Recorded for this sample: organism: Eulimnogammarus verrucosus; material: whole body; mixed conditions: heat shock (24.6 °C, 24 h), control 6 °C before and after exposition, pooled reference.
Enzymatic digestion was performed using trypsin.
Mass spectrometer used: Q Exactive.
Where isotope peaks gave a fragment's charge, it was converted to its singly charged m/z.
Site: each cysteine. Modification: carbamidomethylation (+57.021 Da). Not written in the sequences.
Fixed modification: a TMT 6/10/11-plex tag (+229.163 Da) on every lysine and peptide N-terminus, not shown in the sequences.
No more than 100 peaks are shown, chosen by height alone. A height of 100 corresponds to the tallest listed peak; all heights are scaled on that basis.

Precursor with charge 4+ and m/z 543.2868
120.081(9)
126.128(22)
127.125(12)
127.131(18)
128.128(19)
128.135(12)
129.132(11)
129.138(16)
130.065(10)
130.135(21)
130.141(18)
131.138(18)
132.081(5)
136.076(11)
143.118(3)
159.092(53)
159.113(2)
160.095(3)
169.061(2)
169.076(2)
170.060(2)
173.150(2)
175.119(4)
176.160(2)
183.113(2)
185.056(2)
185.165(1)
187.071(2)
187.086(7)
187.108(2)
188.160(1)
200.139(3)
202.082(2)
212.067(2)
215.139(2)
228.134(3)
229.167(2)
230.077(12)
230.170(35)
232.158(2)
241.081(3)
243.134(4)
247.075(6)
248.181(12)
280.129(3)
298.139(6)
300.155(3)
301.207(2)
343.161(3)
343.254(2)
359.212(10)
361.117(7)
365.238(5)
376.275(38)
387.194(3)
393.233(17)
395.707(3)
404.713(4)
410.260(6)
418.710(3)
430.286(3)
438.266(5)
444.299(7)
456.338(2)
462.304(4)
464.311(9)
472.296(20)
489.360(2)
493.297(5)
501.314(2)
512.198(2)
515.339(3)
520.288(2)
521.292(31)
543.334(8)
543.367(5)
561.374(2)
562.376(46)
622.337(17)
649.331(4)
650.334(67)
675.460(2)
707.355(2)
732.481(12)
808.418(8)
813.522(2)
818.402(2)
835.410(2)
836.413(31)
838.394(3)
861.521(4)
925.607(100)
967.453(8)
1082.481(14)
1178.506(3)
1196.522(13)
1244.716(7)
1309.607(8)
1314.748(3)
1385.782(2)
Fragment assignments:
- reporter, 126.128
- reporter, 127.125
- reporter, 127.131
- reporter, 128.128
- reporter, 128.135
- reporter, 129.132
- reporter, 129.138
- reporter, 130.135
- reporter, 130.141
- reporter, 131.138
- immonium Y, 136.076
- immonium W, 159.092
- VS-CO internal, 159.113
- immonium W iso1, 160.095
- EG-H2O internal, 169.061
- EG internal, 187.071
- VS internal, 187.108
- NL-CO internal, 200.139
- DN-CO internal, 202.082
- LE-CO internal, 215.139
- NL internal, 228.134
- DN internal, 230.077
- cleaved tag, 230.170
- y2++, 232.158
- LE internal, 243.134
- MD internal, 247.075
- LEG internal, 300.155
- DNL internal, 343.161
- MDN internal, 361.117
- a1+, 365.238
- y1+, 376.275
- b1+, 393.233
- a2+, 493.297
- b2+, 521.292
- y3+, 562.376
- a3+, 622.337
- b3+, 650.334
- y4+, 675.460
- y5+, 732.481
- a4+, 808.418
- b4-H2O+, 818.402
- b4+, 836.413
- y6+, 861.521
- b5+, 967.453
- b6+, 1082.481
- b7-H2O+, 1178.506
- b7+, 1196.522
- b8+, 1309.607
Peptide call: YQEWMDNLEGIVSK
Reliability: 0.99
Modifications: only the fixed ones
Elemental formula: C92[13C]8H154N20[15N]2O29S
Calculated mass: 2169.1182 Da
Error: -0.0 ppm
Intensity explained: 68%
Bond coverage: 13 of 13
Precursor neutral mass: 2169.118 Da
Order not fixed by the main ion series: none